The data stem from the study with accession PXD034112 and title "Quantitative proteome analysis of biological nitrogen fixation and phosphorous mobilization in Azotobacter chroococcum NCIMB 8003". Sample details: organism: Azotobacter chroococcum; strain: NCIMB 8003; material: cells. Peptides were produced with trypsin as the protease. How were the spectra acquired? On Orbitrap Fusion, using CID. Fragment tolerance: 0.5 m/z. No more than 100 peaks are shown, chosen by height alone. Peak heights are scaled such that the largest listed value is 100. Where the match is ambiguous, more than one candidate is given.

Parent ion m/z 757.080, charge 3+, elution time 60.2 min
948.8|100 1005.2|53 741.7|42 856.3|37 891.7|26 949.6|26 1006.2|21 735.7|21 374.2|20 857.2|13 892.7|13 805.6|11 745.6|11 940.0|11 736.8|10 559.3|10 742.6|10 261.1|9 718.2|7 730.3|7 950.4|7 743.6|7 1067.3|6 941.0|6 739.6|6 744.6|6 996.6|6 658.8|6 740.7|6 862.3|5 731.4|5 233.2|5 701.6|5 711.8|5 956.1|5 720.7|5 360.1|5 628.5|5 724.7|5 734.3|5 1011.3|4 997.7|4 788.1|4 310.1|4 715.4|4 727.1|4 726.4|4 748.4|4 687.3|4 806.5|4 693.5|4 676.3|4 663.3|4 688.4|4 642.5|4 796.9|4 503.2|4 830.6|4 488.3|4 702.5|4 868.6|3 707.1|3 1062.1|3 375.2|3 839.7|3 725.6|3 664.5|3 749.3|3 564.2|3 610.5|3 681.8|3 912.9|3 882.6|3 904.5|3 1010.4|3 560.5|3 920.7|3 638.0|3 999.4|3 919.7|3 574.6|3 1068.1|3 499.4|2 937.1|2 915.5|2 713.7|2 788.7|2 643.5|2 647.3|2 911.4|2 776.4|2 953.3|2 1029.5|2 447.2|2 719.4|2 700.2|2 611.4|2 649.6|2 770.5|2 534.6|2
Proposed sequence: M[Oxidation]LINATQPEELRVALVDGQR (very high)
Modifications: oxidation on M1 | Monoisotopic mass: 2268.1896 Da | Share of listed intensity explained: 44% | Bonds covered: 8 of 19 | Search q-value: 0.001 | Neutral mass: 2268.218 Da | Stretches of unproven order: M1-L2, P8-A14, L15-D17, G18-R20
Peak assignments: 948.8: y17^2, 1005.2: y18^2, 741.7: y13^2, 856.3: y15^2, 891.7: y16^2, 374.2: b3, 805.6: y14^2, 940.0: y17-17^2 or y17-18^2, 559.3: b5, 261.1: b2, 360.1: y3, 687.3: y6, 488.3: b4, 375.2: b3 13C